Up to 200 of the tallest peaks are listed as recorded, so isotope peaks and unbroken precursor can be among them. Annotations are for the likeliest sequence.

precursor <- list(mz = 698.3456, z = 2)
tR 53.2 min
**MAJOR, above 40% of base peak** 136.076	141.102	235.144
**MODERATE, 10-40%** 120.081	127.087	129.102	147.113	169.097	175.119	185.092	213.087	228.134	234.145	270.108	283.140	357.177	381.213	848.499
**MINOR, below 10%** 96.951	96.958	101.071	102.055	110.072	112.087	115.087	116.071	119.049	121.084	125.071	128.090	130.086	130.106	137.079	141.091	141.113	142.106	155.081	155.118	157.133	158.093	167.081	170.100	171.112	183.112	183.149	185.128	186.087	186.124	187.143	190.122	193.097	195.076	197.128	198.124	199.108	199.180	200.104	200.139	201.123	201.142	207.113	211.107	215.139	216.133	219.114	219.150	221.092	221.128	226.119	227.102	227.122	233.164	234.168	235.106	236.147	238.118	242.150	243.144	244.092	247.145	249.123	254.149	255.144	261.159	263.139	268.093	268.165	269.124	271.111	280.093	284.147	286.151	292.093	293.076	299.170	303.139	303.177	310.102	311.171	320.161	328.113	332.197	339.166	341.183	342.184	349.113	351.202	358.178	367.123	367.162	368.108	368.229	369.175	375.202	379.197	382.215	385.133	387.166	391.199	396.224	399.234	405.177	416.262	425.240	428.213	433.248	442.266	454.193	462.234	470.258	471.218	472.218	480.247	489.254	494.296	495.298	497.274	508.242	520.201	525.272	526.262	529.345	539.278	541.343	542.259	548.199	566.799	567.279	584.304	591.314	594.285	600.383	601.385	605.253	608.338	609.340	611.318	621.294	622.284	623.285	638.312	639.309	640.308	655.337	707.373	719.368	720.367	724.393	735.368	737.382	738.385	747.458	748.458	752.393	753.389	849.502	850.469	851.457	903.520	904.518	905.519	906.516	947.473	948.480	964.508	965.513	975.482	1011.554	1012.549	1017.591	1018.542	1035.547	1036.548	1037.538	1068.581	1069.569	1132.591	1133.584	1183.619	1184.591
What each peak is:
  175.119 y1 +R
  303.177 y2 +Q
  416.262 y3 +I
  529.345 y4 +L
  600.383 y5 +A
  747.458 y6 +F
  848.499 y7 +T
  1011.554 y8 +Y
  1068.581 y9 +G
  1183.619 y10 +D
  213.087 b2 +DP
  328.113 b3 +D
  385.133 b4 +G
  548.199 b5 +Y
  158.093 y1-NH3
  286.151 y2-NH3
  399.234 y3-NH3
  497.274 y8-H2O²⁺
  195.076 b2-H2O
  310.102 b3-H2O
  367.123 b4-H2O
  185.092 a2
  520.201 a5
  270.108 internal PDG
  320.161 internal TFA
  332.197 internal FAL
  101.071 immonium Q
  112.087 immonium R-NH3
  120.081 immonium F
  136.076 immonium Y
  121.084 immonium F M+1
  137.079 immonium Y M+1
  271.111 internal PDG M+1
  601.385 y5 M+1
  748.458 y6 M+1
  849.502 y7 M+1
  1012.549 y8 M+1
Peptide call: DPDGYTFALIQR
Assignment confidence: confident, 99%
Molecular formula: C63H94N16O20
Calculated mass: 1394.6830 Da
Intensity explained: 31%
Backbone bonds with an ion: 10 of 11
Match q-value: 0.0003
Neutral mass: 1394.677 Da
Likely interfering peptide: YVPANLENIFSK (2+), giving y1 147.113, y2 234.145, b2 263.139, y3 381.213, y4 494.296, y5 608.338, y6 737.382, y7 850.469, y8 964.508, y9 1035.547

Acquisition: Proteins were cut into peptides with trypsin. Fragmentation mode: HCD.